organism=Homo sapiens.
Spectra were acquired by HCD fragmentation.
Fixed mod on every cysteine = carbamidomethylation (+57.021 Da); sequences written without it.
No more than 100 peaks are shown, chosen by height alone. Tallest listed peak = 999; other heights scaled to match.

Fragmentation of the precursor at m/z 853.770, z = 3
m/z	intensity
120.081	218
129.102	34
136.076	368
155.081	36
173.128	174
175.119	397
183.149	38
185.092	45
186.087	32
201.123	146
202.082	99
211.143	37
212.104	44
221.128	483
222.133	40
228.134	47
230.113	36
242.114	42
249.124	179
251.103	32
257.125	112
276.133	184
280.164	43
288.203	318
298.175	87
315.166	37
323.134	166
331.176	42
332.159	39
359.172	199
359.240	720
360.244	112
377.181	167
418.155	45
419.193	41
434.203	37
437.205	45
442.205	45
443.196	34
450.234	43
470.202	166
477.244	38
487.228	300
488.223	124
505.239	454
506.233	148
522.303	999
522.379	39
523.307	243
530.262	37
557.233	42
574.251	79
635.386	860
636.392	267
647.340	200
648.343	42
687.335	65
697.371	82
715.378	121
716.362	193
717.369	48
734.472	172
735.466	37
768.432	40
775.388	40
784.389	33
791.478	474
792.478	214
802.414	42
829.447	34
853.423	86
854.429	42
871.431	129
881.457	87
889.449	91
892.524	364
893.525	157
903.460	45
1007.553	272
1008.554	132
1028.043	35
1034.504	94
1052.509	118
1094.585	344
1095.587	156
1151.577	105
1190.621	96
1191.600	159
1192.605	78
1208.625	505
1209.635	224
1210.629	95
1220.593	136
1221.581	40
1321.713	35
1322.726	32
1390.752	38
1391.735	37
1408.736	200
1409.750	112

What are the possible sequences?
TFQGAPLSSYVSINSDTGVLYALR
Confidence: 0.99
Competing matches: n/a

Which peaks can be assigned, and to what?
y1	175.119
y2	288.203
y3	359.240
y4	522.303
y5	635.386
y7	791.478
y8	892.524
y9	1007.553
y10	1094.585
y11	1208.625
y12	1321.713
y13	1408.736
y19 2+	1028.043
b2	249.124
b3	377.181
b4	434.203
b5	505.239
b7	715.378
b8	802.414
b9	889.449
b10	1052.509
b11	1151.577
y11-H2O	1190.621
y11-NH3	1191.600
b3-H2O	359.172
b5-H2O	487.228
b7-H2O	697.371
b9-H2O	871.431
b10-H2O	1034.504
b12-H2O	1220.593
b12-NH3	1221.581
a2	221.128
a5	477.244
int(LS-CO)	173.128
int(PL-CO)	183.149
int(QG)	186.087
int(LS)	201.123
int(NS)	202.082
int(PL)	211.143
int(IN)	228.134
int(SY)	251.103
int(QGA)	257.125
int(FQ)	276.133
int(PLS-H2O)	280.164
int(PLS)	298.175
int(SIN)	315.166
int(NSDT)	418.155
int(SSYV)	437.205
int(PLSSYV)	647.340
F immonium	120.081
Y immonium	136.076
a2 M+1	222.133
y3 M+1	360.244
y4 M+1	523.307
y5 M+1	636.392
int(PLSSYV) M+1	648.343
y7 M+1	792.478
y8 M+1	893.525
y9 M+1	1008.554
y10 M+1	1095.587
y11-NH3 M+1	1192.605
y11 M+1	1209.635
y11 M+2	1210.629
y12 M+1	1322.726
y13 M+1	1409.750

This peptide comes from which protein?
Protocadherin gamma-A5 (PCDHGA5, Q9Y5G8), residues 495 to 518.

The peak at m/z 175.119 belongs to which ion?
At m/z 175.119 the ion is y1, which denotes the last residue (R), charge 1+.

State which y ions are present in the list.
y1, y2, y3, y4, y5, y7, y8, y9, y10, y11, y12, y13 and y19.

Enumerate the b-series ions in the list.
b2, b3, b4, b5, b7, b8, b9, b10 and b11.